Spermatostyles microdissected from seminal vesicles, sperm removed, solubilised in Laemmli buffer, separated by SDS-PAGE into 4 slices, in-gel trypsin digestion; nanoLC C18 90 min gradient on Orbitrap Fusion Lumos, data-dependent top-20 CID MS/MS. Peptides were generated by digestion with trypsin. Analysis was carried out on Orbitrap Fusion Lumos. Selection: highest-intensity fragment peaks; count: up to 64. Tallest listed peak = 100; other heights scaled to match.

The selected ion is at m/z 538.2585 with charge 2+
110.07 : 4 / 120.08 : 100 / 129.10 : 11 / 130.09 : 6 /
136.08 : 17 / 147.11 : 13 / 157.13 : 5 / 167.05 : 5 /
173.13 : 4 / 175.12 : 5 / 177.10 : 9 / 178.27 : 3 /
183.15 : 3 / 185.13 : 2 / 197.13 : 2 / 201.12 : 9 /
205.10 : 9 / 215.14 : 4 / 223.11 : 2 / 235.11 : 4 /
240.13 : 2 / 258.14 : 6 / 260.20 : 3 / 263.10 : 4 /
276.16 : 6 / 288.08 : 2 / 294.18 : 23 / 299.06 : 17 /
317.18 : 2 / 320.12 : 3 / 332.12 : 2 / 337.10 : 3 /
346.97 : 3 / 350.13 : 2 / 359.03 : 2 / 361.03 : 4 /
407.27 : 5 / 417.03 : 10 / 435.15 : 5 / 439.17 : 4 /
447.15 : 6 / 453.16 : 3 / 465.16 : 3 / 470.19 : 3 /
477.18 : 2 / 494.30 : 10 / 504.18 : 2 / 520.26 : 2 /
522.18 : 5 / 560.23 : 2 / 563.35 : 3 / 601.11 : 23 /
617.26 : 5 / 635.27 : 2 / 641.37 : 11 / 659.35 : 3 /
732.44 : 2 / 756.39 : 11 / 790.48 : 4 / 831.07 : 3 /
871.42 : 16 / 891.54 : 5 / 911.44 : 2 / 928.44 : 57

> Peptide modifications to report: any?
None to report.

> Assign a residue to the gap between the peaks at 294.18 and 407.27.
Gap: 113.09 | Match: leucine or isoleucine (L/I) | Residue mass: 113.08

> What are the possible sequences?
FGDDFSIFK
Confidence: high, 99%

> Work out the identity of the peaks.
| m/z | ion |
|---|---|
| 147.11 | y1 |
| 294.18 | y2 |
| 407.27 | y3 |
| 494.30 | y4 |
| 641.37 | y5 |
| 756.39 | y6 |
| 871.42 | y7 |
| 928.44 | y8 |
| 205.10 | b2 |
| 320.12 | b3 |
| 435.15 | b4 |
| 129.10 | y1-18 |
| 130.09 | y1-17 |
| 177.10 | a2 |
| 173.13 | internal SI-28 |
| 201.12 | internal SI |
| 235.11 | internal FS |
| 263.10 | internal DF |
| 288.08 | internal GDD |
| 332.12 | internal DFS-18 |
| 350.13 | internal DFS |
| 465.16 | internal DDFS |
| 120.08 | imm. F |

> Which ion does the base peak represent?
mz=120.08; ion=imm. F; description=the immonium ion of phenylalanine